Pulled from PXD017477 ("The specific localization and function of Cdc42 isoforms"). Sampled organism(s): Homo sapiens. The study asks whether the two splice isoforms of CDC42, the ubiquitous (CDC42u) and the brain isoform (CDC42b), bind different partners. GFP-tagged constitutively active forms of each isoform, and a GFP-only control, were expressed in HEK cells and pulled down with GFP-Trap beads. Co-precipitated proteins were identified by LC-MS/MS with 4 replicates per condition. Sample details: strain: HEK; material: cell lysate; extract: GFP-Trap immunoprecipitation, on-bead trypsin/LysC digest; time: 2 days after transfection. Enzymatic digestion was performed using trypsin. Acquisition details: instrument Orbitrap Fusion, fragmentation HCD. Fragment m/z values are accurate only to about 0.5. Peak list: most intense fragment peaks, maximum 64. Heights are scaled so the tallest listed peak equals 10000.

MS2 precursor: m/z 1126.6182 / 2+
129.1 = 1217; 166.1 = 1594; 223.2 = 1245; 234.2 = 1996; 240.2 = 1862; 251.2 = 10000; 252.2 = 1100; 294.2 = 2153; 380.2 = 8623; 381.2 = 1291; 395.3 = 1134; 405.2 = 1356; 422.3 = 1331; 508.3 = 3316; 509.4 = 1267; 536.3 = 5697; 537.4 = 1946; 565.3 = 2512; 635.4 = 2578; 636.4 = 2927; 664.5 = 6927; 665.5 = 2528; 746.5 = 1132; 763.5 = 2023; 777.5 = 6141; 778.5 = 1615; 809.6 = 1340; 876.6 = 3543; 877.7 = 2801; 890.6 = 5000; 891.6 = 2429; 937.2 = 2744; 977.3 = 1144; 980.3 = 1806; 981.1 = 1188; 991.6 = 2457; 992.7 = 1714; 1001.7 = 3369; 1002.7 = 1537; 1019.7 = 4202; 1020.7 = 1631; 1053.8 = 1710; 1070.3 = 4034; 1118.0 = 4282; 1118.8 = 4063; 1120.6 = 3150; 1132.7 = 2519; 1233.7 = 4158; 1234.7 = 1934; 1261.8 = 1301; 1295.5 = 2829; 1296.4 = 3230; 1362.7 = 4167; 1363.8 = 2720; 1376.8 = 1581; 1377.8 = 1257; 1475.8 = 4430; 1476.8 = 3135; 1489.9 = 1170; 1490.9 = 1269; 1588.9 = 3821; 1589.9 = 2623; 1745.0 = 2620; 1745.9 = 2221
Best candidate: LHEKGVLLEIEDLQVNQFK (very strong, 99%)
Modifications: none | Calculated mass: 2251.2212 Da | Intensity explained: 86% | Bond coverage: 18 of 18 | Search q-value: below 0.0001 | Protein: Ras GTPase-activating-like protein IQGAP1 (IQGAP1, P46940) | Residues: 1568-1586 | Taxon: Homo sapiens | Observed mass: 2251.222 Da
Peak identities: 251.2 is b2, 380.2 is b3, 664.5 is b6, 777.5 is b7, 536.3 is y4, 890.6 is b8, 1475.8 is y12, 1118.0 is parent-H2O^2, 1019.7 is b9, 1362.7 is y11, 1233.7 is y10, 1070.3 is y18^2, 1588.9 is y13, 876.6 is y7, 1001.7 is y17^2, 508.3 is b4, 1120.6 is y9, 1476.8 is y12 isotope, 636.4 is a6, 937.2 is y16^2, 1363.8 is y11 isotope, 1589.9 is y13 isotope, 1745.0 is y15, 635.4 is y5, 665.5 is b6 isotope, 1132.7 is b10, 565.3 is b5, 991.6 is y8, 891.6 is b8 isotope, 1745.9 is y15 isotope, 294.2 is y2, 763.5 is y6, 234.2 is b2-NH3, 1234.7 is y10 isotope, 980.3 is b17^2, 992.7 is y8 isotope, 1053.8 is b18^2, 1020.7 is b9 isotope, 778.5 is b7 isotope, 1376.8 is b12, 405.2 is y3-NH3, 809.6 is b14^2, 422.3 is y3, 1261.8 is b11, 381.2 is b3 isotope, 1490.9 is b13 isotope, 509.4 is b4 isotope, 1377.8 is b12 isotope, 223.2 is a2, 129.1 is y1-H2O, 1489.9 is b13, 746.5 is y6-NH3